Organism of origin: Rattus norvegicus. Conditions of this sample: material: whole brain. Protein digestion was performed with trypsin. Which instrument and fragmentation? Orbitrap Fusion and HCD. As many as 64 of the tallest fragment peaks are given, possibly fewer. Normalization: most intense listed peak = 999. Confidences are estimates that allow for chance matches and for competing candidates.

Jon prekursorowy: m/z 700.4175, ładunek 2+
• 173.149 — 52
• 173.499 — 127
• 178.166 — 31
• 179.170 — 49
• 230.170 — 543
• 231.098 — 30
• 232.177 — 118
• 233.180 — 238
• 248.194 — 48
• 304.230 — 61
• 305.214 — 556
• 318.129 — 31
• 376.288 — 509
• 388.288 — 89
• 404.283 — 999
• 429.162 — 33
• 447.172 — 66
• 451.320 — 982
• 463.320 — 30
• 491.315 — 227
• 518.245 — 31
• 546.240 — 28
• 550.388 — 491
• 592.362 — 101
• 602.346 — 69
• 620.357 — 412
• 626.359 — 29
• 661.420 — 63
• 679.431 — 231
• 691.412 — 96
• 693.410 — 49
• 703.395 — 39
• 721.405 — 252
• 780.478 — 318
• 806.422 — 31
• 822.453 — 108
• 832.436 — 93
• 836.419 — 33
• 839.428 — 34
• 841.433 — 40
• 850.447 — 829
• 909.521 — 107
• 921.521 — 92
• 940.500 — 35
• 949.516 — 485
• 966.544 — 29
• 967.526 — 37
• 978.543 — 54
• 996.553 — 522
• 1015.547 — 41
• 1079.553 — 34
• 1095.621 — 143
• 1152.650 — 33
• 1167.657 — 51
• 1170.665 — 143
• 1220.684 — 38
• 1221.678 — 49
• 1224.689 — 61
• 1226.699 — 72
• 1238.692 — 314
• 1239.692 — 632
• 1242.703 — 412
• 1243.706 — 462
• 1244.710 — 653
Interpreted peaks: 451.320 y1 +K[TMTpro]; 550.388 y2 +V; 679.431 y3 +E; 780.478 y4 +T; 909.521 y5 +E; 996.553 y6 +S; 404.283 b1 +[TMTpro]-V; 491.315 b2 +S; 620.357 b3 +E; 721.405 b4 +T; 850.447 b5 +E; 949.516 b6 +V; 661.420 y3-H2O; 978.543 y6-H2O; 602.346 b3-H2O; 703.395 b4-H2O; 832.436 b5-H2O; 376.288 a1; 463.320 a2; 592.362 a3; 693.410 a4; 822.453 a5; 921.521 a6; 691.412 precursor-H2O++; 231.098 ET internal; 318.129 SET internal; 447.172 SETE internal; 305.214 tag ion
Likeliest peptide: [TMTpro]-VSETEVK[TMTpro]
Probability correct: 99%
Elemental formula: C49[13C]14H108N10[15N]4O20
Precursor error: -0.8 ppm
Share of listed intensity explained: 62%
Bonds covered: 6 of 6
Precursor neutral mass: 1398.820 Da